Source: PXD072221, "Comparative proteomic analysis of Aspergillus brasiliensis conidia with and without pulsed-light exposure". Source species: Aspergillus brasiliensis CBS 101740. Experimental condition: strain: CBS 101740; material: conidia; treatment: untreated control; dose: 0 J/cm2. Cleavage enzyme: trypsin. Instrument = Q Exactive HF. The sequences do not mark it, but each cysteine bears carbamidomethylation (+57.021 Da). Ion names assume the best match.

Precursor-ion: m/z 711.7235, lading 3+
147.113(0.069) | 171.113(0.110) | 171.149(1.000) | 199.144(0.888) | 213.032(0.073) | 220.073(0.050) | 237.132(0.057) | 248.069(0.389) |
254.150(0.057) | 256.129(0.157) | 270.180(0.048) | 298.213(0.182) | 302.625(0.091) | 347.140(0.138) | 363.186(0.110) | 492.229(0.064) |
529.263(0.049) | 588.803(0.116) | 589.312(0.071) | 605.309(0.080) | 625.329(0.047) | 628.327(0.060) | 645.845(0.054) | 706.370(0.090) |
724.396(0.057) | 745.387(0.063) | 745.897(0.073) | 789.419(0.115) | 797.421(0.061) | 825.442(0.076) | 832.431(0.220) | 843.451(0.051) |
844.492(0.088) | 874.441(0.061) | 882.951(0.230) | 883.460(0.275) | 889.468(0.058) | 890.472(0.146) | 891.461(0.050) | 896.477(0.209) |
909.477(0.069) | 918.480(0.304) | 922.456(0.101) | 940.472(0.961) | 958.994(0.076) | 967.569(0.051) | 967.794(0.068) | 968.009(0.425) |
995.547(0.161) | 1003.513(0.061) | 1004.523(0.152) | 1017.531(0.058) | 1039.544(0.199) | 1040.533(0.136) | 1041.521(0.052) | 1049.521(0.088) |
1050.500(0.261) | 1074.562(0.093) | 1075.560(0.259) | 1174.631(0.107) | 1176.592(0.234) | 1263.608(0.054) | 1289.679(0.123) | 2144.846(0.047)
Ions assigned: 147.113 y1 | 171.113 internal VA | 171.149 a2 | 199.144 b2 | 237.132 internal HV | 270.180 internal VVA | 298.213 b3 | 363.186 y3 | 492.229 y4 | 588.803 y10++ | 605.309 y5 | 706.370 y6 | 832.431 y15++ | 844.492 b9 | 874.441 y16-NH3++ | 882.951 y16++ | 883.460 y16++ isotope | 909.477 y17-H2O++ | 918.480 y17++ | 922.456 y8-H2O | 940.472 y8 | 958.994 y18-H2O++ | 968.009 y18++ | 1017.531 y19++ | 1039.544 y9 | 1176.592 y10 | 1289.679 y11
Sequence: VVVATSSSLLHVPHTLESEK
How sure: confident, 99%
Formula: C94H157N25O31
Precursor mass error: +0.4 ppm
Intensity explained: 62%
Cleavages seen: 14 of 19
Residues the ladder does not order: S6-L9, P13-H14, S18-E19